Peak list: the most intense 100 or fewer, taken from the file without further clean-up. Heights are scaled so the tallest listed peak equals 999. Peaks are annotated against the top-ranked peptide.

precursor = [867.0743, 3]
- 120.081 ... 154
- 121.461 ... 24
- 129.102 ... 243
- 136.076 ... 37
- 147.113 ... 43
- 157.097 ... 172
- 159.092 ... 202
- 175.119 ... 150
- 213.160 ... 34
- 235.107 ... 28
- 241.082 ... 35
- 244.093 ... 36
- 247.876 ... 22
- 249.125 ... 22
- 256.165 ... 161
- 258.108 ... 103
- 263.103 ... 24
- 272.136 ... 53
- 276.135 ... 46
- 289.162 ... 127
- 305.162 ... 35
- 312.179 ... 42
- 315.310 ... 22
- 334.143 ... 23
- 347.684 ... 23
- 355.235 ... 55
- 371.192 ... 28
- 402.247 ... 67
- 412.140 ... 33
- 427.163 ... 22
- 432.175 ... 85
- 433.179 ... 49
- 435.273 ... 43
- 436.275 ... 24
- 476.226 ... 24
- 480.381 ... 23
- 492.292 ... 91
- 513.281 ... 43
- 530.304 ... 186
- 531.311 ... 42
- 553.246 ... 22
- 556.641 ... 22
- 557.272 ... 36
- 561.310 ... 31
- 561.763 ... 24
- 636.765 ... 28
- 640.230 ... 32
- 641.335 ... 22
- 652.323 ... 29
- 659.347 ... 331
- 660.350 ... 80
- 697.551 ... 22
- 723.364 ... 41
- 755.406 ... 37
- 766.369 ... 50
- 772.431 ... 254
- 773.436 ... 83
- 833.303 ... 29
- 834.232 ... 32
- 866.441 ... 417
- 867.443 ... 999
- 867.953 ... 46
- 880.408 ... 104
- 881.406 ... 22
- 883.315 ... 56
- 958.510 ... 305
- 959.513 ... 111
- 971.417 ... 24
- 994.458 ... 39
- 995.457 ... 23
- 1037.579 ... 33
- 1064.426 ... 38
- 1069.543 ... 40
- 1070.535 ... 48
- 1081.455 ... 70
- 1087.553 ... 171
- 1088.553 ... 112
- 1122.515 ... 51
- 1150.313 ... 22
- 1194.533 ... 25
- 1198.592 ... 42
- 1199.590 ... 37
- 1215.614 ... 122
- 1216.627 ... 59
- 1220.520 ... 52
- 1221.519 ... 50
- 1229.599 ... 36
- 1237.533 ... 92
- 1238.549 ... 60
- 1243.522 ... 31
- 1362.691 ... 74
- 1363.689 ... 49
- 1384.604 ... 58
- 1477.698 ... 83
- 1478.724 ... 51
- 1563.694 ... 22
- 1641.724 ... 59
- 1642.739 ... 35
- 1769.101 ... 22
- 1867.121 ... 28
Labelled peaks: [(120.08, "immonium F"), (129.10, "a1"), (157.10, "b1"), (159.09, "immonium W"), (175.12, "y1"), (235.11, "int(DF-CO)"), (244.09, "int(QD)"), (256.17, "b2"), (258.11, "int(QE)"), (263.10, "int(DF)"), (272.14, "y2-NH3"), (276.14, "int(FQ)"), (289.16, "y2"), (355.24, "b3"), (371.19, "int(LEQ)"), (402.25, "y3"), (412.14, "int(HC(+57.02)N)"), (492.29, "b4"), (513.28, "y4-NH3"), (530.30, "y4"), (531.31, "y4 13C"), (553.25, "b9-NH3^2"), (557.27, "int(QEWL)"), (561.76, "b9^2"), (641.34, "y5-H2O"), (652.32, "b5"), (659.35, "y5"), (660.35, "y5 13C"), (755.41, "y6-NH3"), (766.37, "b6"), (772.43, "y6"), (773.44, "y6 13C"), (880.41, "b7"), (881.41, "b7 13C"), (958.51, "y7"), (959.51, "y7 13C"), (994.46, "b8"), (995.46, "b8 13C"), (1069.54, "y8-H2O"), (1070.54, "y8-NH3"), (1087.55, "y8"), (1088.55, "y8 13C"), (1122.52, "b9"), (1198.59, "y9-NH3"), (1199.59, "y9-NH3 13C"), (1215.61, "y9"), (1216.63, "y9 13C"), (1220.52, "b10-NH3"), (1221.52, "b10-NH3 13C"), (1237.53, "b10"), (1362.69, "y10"), (1363.69, "y10 13C"), (1384.60, "b11"), (1477.70, "y11")]
Peptide matches: {"(+43.01)-IVVHC(+57.02)NNNQDFQEWLEQLNR": "99%"}
Modifications: carbamylation on the N-terminus and carbamidomethylation on C5
Chemical formula: C111H167N35O36S
Calculated monoisotopic mass: 2598.2034 Da
Matched intensity: 62%
Organism: Homo sapiens
Measured neutral mass: 2598.201 Da
Order not shown by the fragments: none

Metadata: Material from Homo sapiens was analysed. Cleavage enzyme: trypsin. Ions fragmented via HCD.